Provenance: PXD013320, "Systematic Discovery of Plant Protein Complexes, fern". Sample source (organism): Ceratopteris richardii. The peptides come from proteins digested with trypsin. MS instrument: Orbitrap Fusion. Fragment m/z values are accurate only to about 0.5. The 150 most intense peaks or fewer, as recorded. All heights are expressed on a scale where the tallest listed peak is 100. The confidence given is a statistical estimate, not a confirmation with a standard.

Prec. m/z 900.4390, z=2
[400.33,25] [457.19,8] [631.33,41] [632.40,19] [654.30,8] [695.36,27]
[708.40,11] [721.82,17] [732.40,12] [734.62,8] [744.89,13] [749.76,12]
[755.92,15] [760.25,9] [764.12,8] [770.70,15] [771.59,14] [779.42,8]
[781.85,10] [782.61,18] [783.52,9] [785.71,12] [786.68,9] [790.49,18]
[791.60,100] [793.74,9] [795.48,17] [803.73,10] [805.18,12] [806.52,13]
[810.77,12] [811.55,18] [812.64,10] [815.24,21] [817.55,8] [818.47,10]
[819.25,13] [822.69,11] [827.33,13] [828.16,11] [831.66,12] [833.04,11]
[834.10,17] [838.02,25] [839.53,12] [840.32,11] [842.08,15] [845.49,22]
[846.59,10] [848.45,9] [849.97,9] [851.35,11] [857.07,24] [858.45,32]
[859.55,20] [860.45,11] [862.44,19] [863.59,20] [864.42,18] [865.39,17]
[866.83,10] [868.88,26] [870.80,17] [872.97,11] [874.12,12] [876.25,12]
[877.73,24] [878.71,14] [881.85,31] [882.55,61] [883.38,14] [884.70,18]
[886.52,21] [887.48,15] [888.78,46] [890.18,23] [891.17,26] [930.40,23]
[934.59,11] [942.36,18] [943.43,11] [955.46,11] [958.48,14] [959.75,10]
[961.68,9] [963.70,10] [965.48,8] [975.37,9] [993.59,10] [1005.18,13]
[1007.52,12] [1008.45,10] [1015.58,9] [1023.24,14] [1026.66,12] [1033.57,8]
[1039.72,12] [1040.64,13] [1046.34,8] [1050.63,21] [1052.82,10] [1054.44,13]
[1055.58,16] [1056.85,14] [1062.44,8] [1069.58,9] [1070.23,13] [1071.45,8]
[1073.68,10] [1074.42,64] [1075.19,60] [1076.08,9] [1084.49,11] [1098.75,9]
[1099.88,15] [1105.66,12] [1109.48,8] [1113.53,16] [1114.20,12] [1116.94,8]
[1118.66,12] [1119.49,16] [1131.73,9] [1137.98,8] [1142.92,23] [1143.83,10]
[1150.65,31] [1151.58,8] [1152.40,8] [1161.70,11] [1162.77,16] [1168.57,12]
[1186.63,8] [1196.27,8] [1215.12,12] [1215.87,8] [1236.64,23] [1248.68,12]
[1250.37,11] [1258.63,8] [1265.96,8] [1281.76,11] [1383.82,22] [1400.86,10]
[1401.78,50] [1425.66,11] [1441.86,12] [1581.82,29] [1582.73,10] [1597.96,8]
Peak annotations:
845.49 → y8
958.48 → y9
1105.66 → y10
1236.64 → y11
1383.82 → y12
1581.82 → y14
791.60 → y14²⁺
695.36 → b6
955.46 → b8
1084.49 → b9
1425.66 → b13
846.59 → y8+i
1582.73 → y14+i
Candidate: AM(ox)PTFMFIENGAVVEK
Estimated confidence: 90%
Modifications: oxidation on M2 | Calculated mass: 1798.8634 Da | Error: +0.0 ppm | Bond coverage: 8 of 15 | Protein match: Thioredoxin domain-containing protein (KP509_02G027000, A0A8T2VBV0) | Neutral mass: 1798.863 Da | Order taken from the database: A1-M2, P3-T4, N10-V13, V14-K16